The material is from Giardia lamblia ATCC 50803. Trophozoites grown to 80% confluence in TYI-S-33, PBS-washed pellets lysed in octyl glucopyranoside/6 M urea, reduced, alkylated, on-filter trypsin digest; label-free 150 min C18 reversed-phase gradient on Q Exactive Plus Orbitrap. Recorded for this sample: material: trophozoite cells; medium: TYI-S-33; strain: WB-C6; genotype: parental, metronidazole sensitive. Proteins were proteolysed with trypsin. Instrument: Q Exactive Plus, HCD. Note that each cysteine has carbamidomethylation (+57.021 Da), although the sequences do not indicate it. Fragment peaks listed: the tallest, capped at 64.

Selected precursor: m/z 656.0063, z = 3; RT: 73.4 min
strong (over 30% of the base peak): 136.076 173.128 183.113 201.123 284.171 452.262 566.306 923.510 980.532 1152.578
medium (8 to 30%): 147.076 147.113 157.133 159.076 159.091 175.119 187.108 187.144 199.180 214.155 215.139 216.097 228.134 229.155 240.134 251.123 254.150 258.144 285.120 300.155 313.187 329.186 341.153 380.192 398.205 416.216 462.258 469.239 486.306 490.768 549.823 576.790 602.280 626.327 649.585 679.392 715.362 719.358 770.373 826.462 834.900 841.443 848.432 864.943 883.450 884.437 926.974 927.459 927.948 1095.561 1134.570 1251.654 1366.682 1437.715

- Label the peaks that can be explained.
  y1 at 147.113; internal SA at 159.076; a2 at 173.128; b2-18 at 183.113; b2 at 201.123; internal SAG at 216.097; internal IN at 228.134; internal GSL-18 at 240.134; b3-18 at 254.150; internal GSL at 258.144; y2 at 284.171; internal LAD at 300.155; b4 at 329.186; b5-18 at 398.205; b5 at 416.216; y4 at 452.262; y8^2 at 462.258; y9^2 at 490.768; y5 at 566.306; y11^2 at 576.790; y12^2 at 626.327; y6 at 679.392; b8 at 715.362; y14^2 at 719.358; y7 at 826.462; y18^2 at 883.450; y8 at 923.510; y19^2 at 926.974; y9 at 980.532; y10 at 1095.561; y11-18 at 1134.570; y11 at 1152.578; y12 at 1251.654; y13 at 1366.682; y14 at 1437.715

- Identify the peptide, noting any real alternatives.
  ISAGSLADVGDGPFINPAHK (very high, 99%)

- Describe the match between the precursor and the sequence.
  m/z (calc) = 656.0058; error = +0.8 ppm.